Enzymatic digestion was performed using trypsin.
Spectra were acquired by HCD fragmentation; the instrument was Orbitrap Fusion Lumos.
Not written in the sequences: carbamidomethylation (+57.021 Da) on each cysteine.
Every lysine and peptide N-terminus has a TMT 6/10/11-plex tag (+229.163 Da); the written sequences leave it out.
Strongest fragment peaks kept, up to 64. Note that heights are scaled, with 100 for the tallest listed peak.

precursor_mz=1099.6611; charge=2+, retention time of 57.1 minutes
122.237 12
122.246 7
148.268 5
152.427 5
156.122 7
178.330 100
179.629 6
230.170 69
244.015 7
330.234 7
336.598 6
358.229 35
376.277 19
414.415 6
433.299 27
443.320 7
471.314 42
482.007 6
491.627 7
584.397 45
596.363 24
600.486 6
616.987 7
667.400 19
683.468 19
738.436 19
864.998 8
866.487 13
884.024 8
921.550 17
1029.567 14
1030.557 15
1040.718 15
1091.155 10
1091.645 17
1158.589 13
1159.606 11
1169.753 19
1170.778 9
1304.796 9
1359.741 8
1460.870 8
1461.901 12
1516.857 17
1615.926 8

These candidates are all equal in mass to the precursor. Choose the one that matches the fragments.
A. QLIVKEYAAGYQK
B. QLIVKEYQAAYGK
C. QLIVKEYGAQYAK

Select B (QLIVKEYQAAYGK). Matched b and y ions stand at 11 for A, 15 for B and 12 for C.

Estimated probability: 0.99
Fragment matches: 230.170 (tag ion) | 330.234 (a1) | 358.229 (b1) | 376.277 (y1) | 433.299 (y2) | 443.320 (a2) | 471.314 (b2) | 584.397 (b3) | 596.363 (y3) | 667.400 (y4) | 683.468 (b4) | 738.436 (y5) | 866.487 (y6) | 1029.567 (y7) | 1040.718 (b5) | 1091.155 (prec-NH3 2+) | 1158.589 (y8) | 1169.753 (b6) | 1460.870 (b8)